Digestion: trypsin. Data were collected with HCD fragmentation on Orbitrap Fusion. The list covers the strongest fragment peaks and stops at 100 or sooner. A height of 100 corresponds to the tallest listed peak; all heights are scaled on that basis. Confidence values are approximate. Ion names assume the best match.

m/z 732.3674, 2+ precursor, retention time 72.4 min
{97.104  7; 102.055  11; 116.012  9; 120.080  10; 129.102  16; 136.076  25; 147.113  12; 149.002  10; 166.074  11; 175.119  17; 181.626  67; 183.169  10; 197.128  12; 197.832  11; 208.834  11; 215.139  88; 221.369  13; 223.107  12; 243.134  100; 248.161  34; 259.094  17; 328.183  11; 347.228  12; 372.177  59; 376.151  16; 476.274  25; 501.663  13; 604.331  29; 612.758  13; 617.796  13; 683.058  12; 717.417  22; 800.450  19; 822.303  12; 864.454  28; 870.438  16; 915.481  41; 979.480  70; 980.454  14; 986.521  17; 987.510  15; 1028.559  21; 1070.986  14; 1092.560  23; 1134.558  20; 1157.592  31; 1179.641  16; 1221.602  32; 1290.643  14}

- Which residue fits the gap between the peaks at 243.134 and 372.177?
  Observed 129.043, residue mass 129.043, matched to glutamate (E).

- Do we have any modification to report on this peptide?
  Yes, this peptide has oxidation on M6.

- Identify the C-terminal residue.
  Lysine, i.e. K.

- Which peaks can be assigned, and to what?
  * 147.113 = y1
* 248.161 = y2
* 347.228 = y3
* 476.274 = y4
* 604.331 = y5
* 717.417 = y6
* 864.454 = y7
* 979.480 = y8
* 1092.560 = y9
* 1221.602 = y10
* 243.134 = b2
* 372.177 = b3
* 129.102 = y1-H2O
* 800.450 = y7-CH4SO
* 915.481 = y8-CH4SO
* 1028.559 = y9-CH4SO
* 215.139 = a2
* 259.094 = internal EE
* 102.055 = Imm-E

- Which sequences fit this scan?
  LEEIDM[Oxidation]LQEVTK (99%)

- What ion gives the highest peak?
  At m/z 243.134 the ion is b2, which denotes the first 2 residues (LE), charge 1+.